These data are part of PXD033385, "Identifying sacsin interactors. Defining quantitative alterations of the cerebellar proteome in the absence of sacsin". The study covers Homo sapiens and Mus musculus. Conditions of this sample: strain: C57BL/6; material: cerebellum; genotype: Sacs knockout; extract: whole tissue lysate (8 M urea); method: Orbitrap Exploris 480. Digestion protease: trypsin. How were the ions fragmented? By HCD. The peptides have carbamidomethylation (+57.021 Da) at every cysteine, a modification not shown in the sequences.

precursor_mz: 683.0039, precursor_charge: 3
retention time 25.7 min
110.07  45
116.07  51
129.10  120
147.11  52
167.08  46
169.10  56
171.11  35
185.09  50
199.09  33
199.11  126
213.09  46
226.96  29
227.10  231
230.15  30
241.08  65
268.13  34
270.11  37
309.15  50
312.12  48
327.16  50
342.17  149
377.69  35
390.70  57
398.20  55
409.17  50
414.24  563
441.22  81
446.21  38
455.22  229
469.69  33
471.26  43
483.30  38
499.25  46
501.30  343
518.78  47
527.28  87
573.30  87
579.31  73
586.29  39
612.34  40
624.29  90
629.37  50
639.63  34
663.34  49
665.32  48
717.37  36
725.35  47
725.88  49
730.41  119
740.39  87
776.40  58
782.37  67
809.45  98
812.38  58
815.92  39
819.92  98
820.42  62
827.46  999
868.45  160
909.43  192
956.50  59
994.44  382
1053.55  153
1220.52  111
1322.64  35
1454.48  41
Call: (pyro)-QEAPSTKGPDPEPTQPGTVK
Certainty: very strong, 99%
Close rivals: none in contention
Calculated monoisotopic mass: 2045.9906 Da
Mass error: -0.3 ppm
Bonds covered: 14 of 19
Organism: Mus musculus
Assigned peaks: 147.11: y1 +K, 501.30: y5, 629.37: y6 +Q, 730.41: y7 +T, 827.46: y8 +P, 414.24: y8 2+, 956.50: y9 +E, 1053.55: y10 +P, 527.28: y10 2+, 1322.64: y13 +GPD, 725.88: y14 2+ +K, 776.40: y15 2+ +T, 819.92: y16 2+ +S, 868.45: y17 2+ +P, 241.08: b2 +(pyro)-QE, 312.12: b3 +A, 409.17: b4 +P, 725.35: b7 +STK, 782.37: b8 +G, 994.44: b10 +PD, 1220.52: b12 +PE, 129.10: y1-H2O, 483.30: y5-H2O, 612.34: y6-NH3, 809.45: y8-H2O, 518.78: y10-NH3 2+, 717.37: y14-NH3 2+, 213.09: a2, 167.08: PS-H2O internal, 169.10: AP internal, 171.11: PT-CO internal, 185.09: PS internal, 199.11: PT internal, 227.10: PE internal, 230.15: TK internal, 270.11: GPD internal, 327.16: PTQ internal, 398.20: KGPD internal, 471.26: PSTKG internal